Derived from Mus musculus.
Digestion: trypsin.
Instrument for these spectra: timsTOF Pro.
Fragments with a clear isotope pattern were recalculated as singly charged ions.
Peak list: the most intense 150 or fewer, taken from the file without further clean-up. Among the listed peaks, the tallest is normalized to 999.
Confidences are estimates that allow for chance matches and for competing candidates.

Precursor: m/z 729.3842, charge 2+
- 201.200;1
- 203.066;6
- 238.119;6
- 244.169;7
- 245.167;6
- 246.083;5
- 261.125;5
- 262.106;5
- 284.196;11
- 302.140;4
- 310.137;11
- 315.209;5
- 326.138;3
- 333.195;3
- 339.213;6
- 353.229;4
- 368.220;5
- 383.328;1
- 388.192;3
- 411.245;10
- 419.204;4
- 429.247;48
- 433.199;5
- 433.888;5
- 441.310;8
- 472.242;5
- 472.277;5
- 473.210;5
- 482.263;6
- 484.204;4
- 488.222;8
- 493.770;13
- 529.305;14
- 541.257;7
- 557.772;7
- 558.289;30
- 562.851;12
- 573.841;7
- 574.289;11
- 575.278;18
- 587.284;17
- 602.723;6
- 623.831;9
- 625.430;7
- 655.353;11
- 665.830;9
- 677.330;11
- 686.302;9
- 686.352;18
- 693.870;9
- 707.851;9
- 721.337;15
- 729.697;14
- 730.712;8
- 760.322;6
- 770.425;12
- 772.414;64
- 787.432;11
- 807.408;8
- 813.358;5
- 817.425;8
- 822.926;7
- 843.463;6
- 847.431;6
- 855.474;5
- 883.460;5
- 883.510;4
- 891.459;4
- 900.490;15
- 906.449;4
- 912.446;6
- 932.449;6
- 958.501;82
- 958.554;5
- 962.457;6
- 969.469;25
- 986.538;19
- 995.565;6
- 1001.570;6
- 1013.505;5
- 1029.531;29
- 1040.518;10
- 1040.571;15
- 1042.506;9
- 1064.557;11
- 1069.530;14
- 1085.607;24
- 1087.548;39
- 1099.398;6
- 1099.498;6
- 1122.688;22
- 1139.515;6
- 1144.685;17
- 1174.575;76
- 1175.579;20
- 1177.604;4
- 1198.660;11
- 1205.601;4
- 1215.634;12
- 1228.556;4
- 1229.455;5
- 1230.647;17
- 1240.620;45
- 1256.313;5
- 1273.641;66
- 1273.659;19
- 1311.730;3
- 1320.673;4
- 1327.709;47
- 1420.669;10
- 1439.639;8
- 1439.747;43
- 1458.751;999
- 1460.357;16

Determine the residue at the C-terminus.
Lysine, i.e. K.

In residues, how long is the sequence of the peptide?
Length: 12 residues.

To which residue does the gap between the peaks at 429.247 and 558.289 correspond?
Spacing 129.042 -> glutamate (E), residue mass 129.043.

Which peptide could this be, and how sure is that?
ALVSEWK[hydroxyisobutyryl]EPQGK
Assignment confidence: good, 90%

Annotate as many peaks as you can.
284.20: b3, 429.25: y4, 482.26: b5-H2O, 541.26: y5-NH3, 558.29: y5, 686.35: b6, 693.87: y11(2+), 772.41: y6, 883.46: b7-NH3, 900.49: b7, 958.50: y7, 1029.53: b8, 1069.53: y8-H2O, 1087.55: y8, 1174.58: y9, 1175.58: y9 iso1, 1273.64: y10

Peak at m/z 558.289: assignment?
At m/z 558.289 the ion is y5, which denotes the last 5 residues (EPQGK), charge 1+.

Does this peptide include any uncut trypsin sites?
No missed cleavages.